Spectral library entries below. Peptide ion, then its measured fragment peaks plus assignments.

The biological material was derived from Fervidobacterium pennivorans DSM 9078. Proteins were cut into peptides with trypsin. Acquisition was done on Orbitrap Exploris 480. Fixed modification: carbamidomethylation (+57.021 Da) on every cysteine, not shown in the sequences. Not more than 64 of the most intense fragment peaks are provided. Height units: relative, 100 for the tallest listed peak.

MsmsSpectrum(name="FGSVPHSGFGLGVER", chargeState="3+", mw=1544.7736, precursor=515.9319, data={1155.590: (9, "y_11+"), 1058.538: (6, "y_10+"), 973.456: (1, "b_10+"), 934.468: 2, 933.465: 1, 921.477: (28, "y_9+"), 903.465: (4, "y_9-H2O+"), 834.445: (9, "y_8+"), 777.423: (3, "y_7+"), 699.860: (4, "y_14++"), 691.354: (2, "y_14-H2O++ 13C"), 690.857: (1, "y_14-H2O++"), 630.357: (6, "y_6+"), 578.297: (18, "y_11++"), 573.337: (2, "y_5+"), 569.294: (7, "y_11-H2O++"), 563.238: 1, 534.765: (5, "b_11-H2O++"), 529.772: (10, "y_10++"), 526.243: (1, "int PHSGF"), 520.766: (5, "y_10-H2O++"), 460.251: (9, "y_4+"), 451.232: 1, 322.151: (1, "int PHS"), 304.161: (1, "y_2+"), 292.131: (2, "b_3+"), 274.119: (3, "b_3-H2O+"), 235.119: (21, "int PH"), 226.562: 7, 226.530: 2, 226.119: 2, 225.097: (2, "int HS"), 219.113: 1, 207.123: (4, "int PH-CO"), 205.097: (8, "b_2+"), 191.116: 1, 177.102: (8, "a_2+"), 175.118: (6, "y_1+"), 166.061: 6, 159.112: 3, 136.076: 3, 132.080: 2, 129.102: 4, 120.081: (100, "imm(F)")})
Assignment confidence: 99%

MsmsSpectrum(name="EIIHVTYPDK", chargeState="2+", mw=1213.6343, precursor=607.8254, data={1078.548: 14, 1007.508: 13, 994.478: 10, 972.518: (16, "y_8+"), 874.451: 12, 859.433: (32, "y_7+"), 838.446: (15, "b_7-H2O+"), 820.408: 24, 772.324: 40, 744.327: 12, 722.373: (37, "y_6+"), 675.382: (17, "b_6-H2O+"), 661.351: 9, 625.255: 12, 623.303: (24, "y_5+"), 599.315: (14, "p-NH3++"), 598.817: (12, "p-H2O++"), 592.349: (12, "b_5+"), 579.320: 11, 522.256: (17, "y_4+"), 501.246: (9, "int HVTY"), 493.280: (20, "b_4+"), 486.761: (15, "y_8++"), 475.264: (10, "b_4-H2O+"), 433.254: 11, 430.220: (47, "y_7++"), 359.192: (64, "y_3+"), 357.179: 11, 330.112: 10, 301.130: 44, 298.176: 10, 294.181: 19, 285.192: 12, 284.101: 21, 273.134: 20, 262.140: (13, "y_2+"), 251.150: (32, "int IH"), 244.166: 35, 243.134: (31, "b_2+"), 237.135: (24, "int HV"), 230.113: 13, 228.112: 11, 226.552: 36, 226.155: 10, 223.156: (11, "int IH-CO"), 215.139: (66, "a_2+"), 213.087: (12, "int PD"), 211.143: 14, 209.140: (12, "int HV-CO"), 209.104: 13, 201.105: 13, 193.072: 9, 187.143: 16, 183.149: 38, 175.119: 19, 166.061: 41, 165.102: 11, 165.077: 12, 159.091: 12, 147.113: (74, "y_1+"), 136.076: (34, "imm(Y)"), 130.086: (40, "y_1-NH3+"), 129.102: (100, "y_1-H2O+"), 120.081: 78})
Assignment confidence: 99%

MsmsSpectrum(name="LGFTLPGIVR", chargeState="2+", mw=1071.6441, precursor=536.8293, data={974.569: 2, 959.565: (24, "y_9+"), 902.545: (9, "y_8+"), 861.475: 2, 843.527: 6, 755.476: (31, "y_7+"), 654.429: (18, "y_6+"), 541.345: (100, "y_5+"), 524.317: (7, "y_5-NH3+"), 504.314: 2, 487.296: 2, 486.309: 3, 469.282: 2, 444.292: (4, "y_4+"), 419.224: (5, "b_4+"), 415.035: 2, 401.219: (10, "b_4-H2O+"), 386.245: 2, 373.223: 5, 367.233: (6, "int PGIV"), 344.197: 3, 343.161: 2, 339.238: 2, 327.717: (2, "y_6++"), 318.181: (4, "b_3+"), 306.145: (8, "int GFT"), 299.062: 6, 288.134: (9, "int GFT-H2O"), 274.188: (2, "y_2+"), 273.159: 2, 271.177: (7, "y_5++"), 268.166: (4, "int LPG"), 263.102: 2, 262.119: 3, 251.150: 2, 249.124: (6, "int FT"), 239.176: 3, 231.113: (9, "int FT-H2O"), 227.175: 2, 226.570: 5, 226.538: 9, 223.155: 2, 221.129: (5, "int FT-CO"), 215.138: (3, "int TL"), 213.160: (2, "int IV"), 205.097: (3, "int GF"), 203.121: 8, 201.123: 2, 199.180: 3, 197.128: (3, "int TL-H2O"), 187.144: (4, "int TL-CO"), 185.165: (3, "int IV-CO"), 183.149: 2, 177.102: (4, "int GF-CO"), 175.119: (10, "y_1+"), 171.113: (11, "b_2+"), 159.091: 5, 155.117: 6, 155.081: (4, "int PG"), 143.117: (4, "a_2+"), 136.075: 6, 133.061: 2, 129.102: 5, 120.081: (69, "imm(F)")})
Assignment confidence: 99%

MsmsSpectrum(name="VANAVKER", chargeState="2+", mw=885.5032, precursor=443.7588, data={787.452: 11, 770.419: (3, "y_7-NH3+"), 716.404: (15, "y_6+"), 699.377: (3, "y_6-NH3+"), 688.399: 59, 674.275: 6, 671.374: 5, 670.388: 3, 656.270: 2, 653.362: 2, 625.296: 2, 602.364: (8, "y_5+"), 573.372: 10, 531.326: (8, "y_4+"), 502.334: 4, 432.257: (5, "y_3+"), 427.266: 2, 426.199: 2, 414.200: 2, 409.259: 2, 394.227: (13, "y_7++"), 389.251: 9, 372.224: 5, 359.028: 3, 358.706: (6, "y_6++"), 356.192: (2, "b_4+"), 350.192: (2, "y_6-NH3++"), 344.703: 3, 328.199: (2, "a_4+"), 316.151: 3, 304.162: (2, "y_2+"), 301.685: (2, "y_5++"), 301.188: 2, 300.156: 5, 285.156: (4, "b_3+"), 275.207: 6, 257.198: 2, 257.125: (5, "int ANA"), 243.145: 10, 231.098: 2, 228.135: 2, 226.561: 6, 226.119: 6, 215.113: 3, 213.160: 4, 201.123: 16, 187.108: 2, 187.072: 3, 186.088: 3, 185.165: 13, 175.119: (16, "y_1+"), 173.129: 100, 171.113: (7, "b_2+"), 159.092: 2, 158.093: (4, "y_1-NH3+"), 156.077: 6, 155.118: 2, 147.113: 7, 143.118: (11, "a_2+"), 141.066: 2, 136.075: 3, 130.087: 4, 129.102: 25, 128.107: 3})
Assignment confidence: 99%

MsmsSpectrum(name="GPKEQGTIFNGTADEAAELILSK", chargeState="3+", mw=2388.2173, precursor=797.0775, data={1387.674: 8, 1386.690: 13, 1385.684: 12, 1284.645: (11, "b_13-NH3+"), 1159.621: (12, "y_11+"), 1147.577: 24, 1088.587: (13, "y_10+"), 1073.559: 6, 1051.561: 5, 1032.551: 21, 1010.025: 20, 1009.528: 8, 1001.016: 7, 995.522: 8, 995.008: 10, 994.555: 6, 986.502: 5, 973.549: (7, "y_9+"), 959.501: 16, 958.992: 6, 958.505: (6, "b_9+"), 950.488: 7, 938.480: 8, 919.468: 31, 885.491: 15, 884.997: 12, 862.440: 8, 845.504: 5, 844.519: (12, "y_8+"), 811.432: (13, "b_8+"), 791.425: 9, 791.094: 5, 773.484: (10, "y_7+"), 763.378: 22, 698.338: (8, "b_7+"), 670.355: (8, "a_7+"), 669.859: 5, 650.287: 18, 642.824: (8, "b_13-NH3++"), 573.398: (6, "y_5+"), 563.260: 6, 488.252: 5, 460.317: (6, "y_4+"), 375.165: 7, 347.231: (11, "y_3+"), 253.093: 7, 234.146: (9, "y_2+"), 226.564: 23, 226.532: 8, 215.139: 25, 201.124: 6, 200.103: 7, 197.128: 7, 187.144: 6, 185.129: 7, 182.093: 5, 175.119: 25, 173.128: 7, 172.107: 6, 155.081: (8, "b_2+"), 147.113: (10, "y_1+"), 136.076: 19, 129.102: (100, "y_1-H2O+"), 120.081: (54, "imm(F)")})
Assignment confidence: 99%